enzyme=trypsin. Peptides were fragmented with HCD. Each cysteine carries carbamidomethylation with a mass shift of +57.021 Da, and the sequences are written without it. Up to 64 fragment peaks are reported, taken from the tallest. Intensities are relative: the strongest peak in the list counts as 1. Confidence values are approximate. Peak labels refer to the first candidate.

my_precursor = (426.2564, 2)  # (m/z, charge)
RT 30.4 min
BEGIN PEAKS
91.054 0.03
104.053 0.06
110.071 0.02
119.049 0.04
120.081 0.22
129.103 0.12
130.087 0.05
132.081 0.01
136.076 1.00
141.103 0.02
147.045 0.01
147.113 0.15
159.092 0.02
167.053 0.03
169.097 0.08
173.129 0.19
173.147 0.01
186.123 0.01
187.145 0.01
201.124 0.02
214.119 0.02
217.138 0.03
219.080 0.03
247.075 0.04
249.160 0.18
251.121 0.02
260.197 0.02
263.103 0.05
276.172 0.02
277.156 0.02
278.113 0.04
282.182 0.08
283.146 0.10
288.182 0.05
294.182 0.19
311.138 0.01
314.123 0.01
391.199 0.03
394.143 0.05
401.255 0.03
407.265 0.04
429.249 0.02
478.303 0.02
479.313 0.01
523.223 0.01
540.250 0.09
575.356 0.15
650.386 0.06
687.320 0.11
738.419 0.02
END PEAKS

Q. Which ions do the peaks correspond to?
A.
- y1, 147.113
- y2, 294.182
- y3, 407.265
- y4, 478.303
- y5, 575.356
- y5²⁺, 288.182
- y6, 738.419
- b2, 277.156
- y1-H2O, 129.103
- y1-NH3, 130.087
- y2-H2O, 276.172
- a2, 249.160
- internal PA-CO, 141.103
- internal PA, 169.097
- internal PAL, 282.182
- internal PALF, 429.249
- imm(F), 120.081
- imm(Y), 136.076

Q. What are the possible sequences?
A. IYPALFK [high]

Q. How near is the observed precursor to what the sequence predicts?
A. The mass error is +3.5 ppm, as the calculated m/z is 426.2549.

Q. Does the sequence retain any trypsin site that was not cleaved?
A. Zero missed sites.

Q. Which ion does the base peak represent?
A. At m/z 136.076: imm(Y), corresponding to the immonium ion of tyrosine.